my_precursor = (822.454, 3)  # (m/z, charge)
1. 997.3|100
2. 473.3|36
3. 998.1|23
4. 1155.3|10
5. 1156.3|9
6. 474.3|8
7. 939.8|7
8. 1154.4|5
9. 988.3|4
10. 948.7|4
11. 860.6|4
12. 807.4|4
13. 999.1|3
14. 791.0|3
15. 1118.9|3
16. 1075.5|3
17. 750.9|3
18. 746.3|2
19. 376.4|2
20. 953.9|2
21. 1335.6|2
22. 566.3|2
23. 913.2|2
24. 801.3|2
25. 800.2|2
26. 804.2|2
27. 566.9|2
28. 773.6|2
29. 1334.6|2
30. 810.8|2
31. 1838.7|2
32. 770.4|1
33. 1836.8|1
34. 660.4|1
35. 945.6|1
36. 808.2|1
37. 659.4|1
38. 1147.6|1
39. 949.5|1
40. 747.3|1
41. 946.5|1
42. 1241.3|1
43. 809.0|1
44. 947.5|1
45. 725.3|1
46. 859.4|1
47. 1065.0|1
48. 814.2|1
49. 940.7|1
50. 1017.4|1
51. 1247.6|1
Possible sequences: {"[TMT6plex]-SGWGELSASTEWK[TMT6plex]DPK[TMT6plex]": "99%"}
Formula: C103[13C]12H176N23[15N]3O33; Theoretical neutral mass: 2464.3207 Da; Cleavages seen: 7 of 15; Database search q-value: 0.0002; Species: Mus musculus
Matched peaks:
- 376.4: y(1)
- 473.3: y(2)
- 474.3: y(2) isotope
- 566.3: y(5)++
- 746.3: b(5)
- 747.3: b(5) isotope
- 860.6: y(11)++
- 939.8: b(13)++
- 953.9: y(13)++
- 997.3: b(14)++
- 1075.5: y(15)++
- 1334.6: b(11)

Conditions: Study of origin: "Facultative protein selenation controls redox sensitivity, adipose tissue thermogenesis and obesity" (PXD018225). Sampled organism(s): Mus musculus. Protein cleavage by trypsin. Spectra from LTQ Orbitrap Velos, fragmentation method CID. Fragment m/z values are accurate only to about 0.5.